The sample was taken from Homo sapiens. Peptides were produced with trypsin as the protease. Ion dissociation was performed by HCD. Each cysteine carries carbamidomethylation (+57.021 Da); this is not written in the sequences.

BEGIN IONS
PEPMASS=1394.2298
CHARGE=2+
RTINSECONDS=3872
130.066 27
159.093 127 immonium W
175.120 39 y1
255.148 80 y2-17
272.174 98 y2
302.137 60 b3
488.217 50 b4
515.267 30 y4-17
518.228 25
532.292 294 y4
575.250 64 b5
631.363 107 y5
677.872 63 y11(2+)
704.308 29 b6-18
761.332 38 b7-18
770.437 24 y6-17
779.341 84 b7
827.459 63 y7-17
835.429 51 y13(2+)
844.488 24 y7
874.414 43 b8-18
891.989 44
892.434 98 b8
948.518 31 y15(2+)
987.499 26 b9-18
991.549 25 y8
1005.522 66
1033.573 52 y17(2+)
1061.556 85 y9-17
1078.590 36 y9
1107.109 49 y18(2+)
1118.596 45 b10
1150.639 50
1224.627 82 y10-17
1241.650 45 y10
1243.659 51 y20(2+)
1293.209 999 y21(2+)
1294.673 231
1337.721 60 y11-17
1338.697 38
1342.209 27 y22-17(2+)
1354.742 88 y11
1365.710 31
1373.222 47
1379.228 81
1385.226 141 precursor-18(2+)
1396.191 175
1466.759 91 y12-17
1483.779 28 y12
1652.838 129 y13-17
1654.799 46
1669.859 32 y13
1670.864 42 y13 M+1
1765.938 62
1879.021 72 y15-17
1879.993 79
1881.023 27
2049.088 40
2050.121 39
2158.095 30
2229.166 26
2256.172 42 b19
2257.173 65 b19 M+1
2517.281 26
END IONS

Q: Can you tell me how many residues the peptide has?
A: Its length is 23 residues.

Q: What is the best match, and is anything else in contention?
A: SDVWSFGILLWEIYSFGRVPYPR - near certain

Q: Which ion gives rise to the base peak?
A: The peak at m/z 1293.209 is assigned to y21(2+), which represents the last 21 residues (VWSFGILLWEIYSFGRVPYPR), charge 2+.

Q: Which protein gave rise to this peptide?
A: Tyrosine-protein kinase CSK (CSK, P41240), residues 367 to 389.

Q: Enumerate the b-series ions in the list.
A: b3, b4, b5, b7, b8, b10 and b19.